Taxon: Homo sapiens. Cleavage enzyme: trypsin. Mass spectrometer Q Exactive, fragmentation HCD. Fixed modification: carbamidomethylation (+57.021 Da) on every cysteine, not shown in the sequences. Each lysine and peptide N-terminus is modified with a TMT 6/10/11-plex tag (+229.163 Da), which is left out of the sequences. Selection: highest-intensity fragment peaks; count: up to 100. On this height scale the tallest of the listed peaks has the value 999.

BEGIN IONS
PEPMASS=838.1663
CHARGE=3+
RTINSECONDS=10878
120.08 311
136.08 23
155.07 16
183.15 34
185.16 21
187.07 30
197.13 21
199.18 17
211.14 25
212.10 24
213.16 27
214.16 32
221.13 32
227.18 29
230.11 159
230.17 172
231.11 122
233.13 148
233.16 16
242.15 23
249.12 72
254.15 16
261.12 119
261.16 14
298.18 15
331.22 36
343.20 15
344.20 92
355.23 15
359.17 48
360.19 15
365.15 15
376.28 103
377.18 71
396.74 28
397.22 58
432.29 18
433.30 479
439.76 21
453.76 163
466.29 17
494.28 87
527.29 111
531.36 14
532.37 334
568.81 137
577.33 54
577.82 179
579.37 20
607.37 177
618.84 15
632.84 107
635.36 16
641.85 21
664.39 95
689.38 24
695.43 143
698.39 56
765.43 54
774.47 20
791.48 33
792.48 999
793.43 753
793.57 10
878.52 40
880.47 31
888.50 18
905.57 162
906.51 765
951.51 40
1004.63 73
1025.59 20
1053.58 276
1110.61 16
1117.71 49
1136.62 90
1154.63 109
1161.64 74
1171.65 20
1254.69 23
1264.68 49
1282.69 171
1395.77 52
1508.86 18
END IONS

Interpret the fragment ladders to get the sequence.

The 3+ precursor ion, m/z 838.1663, has neutral mass 2511.477 Da.

Starting from water plus a proton (19.018), the y series reads from the C-terminus:
y1 376.28: +357.26 = K(+229.16)
y2 433.30: +57.02 = G
y3 532.37: +99.07 = V
y4 695.43: +163.06 = Y
y5 792.48: +97.05 = P
y6 905.57: +113.09 = L/I
y7 1004.63: +99.06 = V
y8 1117.71: +113.08 = L/I
Final y -> MH+: 1394.77 = an unread stretch

For the b series, read from the N-terminus and start from a proton (1.007):
b1 331.22: +330.21 = T with the terminal +229.16
b2 494.28: +163.06 = Y
b3 607.37: +113.09 = L/I
b4 664.39: +57.02 = G
b5 793.43: +129.04 = E
b6 906.51: +113.08 = L/I
b7 1053.58: +147.07 = F
b8 1154.63: +101.05 = T
b9 1282.69: +128.06 = Q
b10 1395.77: +113.08 = L/I
b11 1508.86: +113.09 = L/I

The peptide in the match is TYIGEIFTQILVLPYVGK, at 2511.476 Da by calculation. Telling L from I takes more than these masses.

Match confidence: almost certain
Interpreted peaks: 376.28 [y1+], 433.30 [y2+], 532.37 [y3+], 695.43 [y4+], 792.48 [y5+], 396.74 [y5++], 905.57 [y6+], 1004.63 [y7+], 1117.71 [y8+], 331.22 [b1+], 494.28 [b2+], 607.37 [b3+], 664.39 [b4+], 793.43 [b5+], 906.51 [b6+], 1053.58 [b7+], 1154.63 [b8+], 1282.69 [b9+], 1395.77 [b10+], 1508.86 [b11+], 888.50 [b6-H2O+], 1136.62 [b8-H2O+], 1264.68 [b9-H2O+], 466.29 [a2+], 579.37 [a3+], 765.43 [a5+], 878.52 [a6+], 1025.59 [a7+], 1254.69 [a9+], 183.15 [int(LP-CO)], 185.16 [int(LV-CO)], 187.07 [int(GE)], 199.18 [int(IL-CO)], 211.14 [int(LP)], 212.10 [int(TQ-H2O)], 213.16 [int(LV)], 214.16 [int(QI-CO)], 221.13 [int(FT-CO)], 227.18 [int(IL)], 230.11 [int(TQ)], 231.11 [int(FT-H2O)], 233.13 [int(PY-CO)], 233.16 [int(IF-CO)], 242.15 [int(QI)], 249.12 [int(FT)], 261.12 [int(PY)], 261.16 [int(IF)], 343.20 [int(TQI)], 355.23 [int(QIL)], 359.17 [int(FTQ-H2O)], 360.19 [int(PYV)], 377.18 [int(FTQ)], 120.08 [imm. F], 136.08 [imm. Y], 230.17 [whole tag]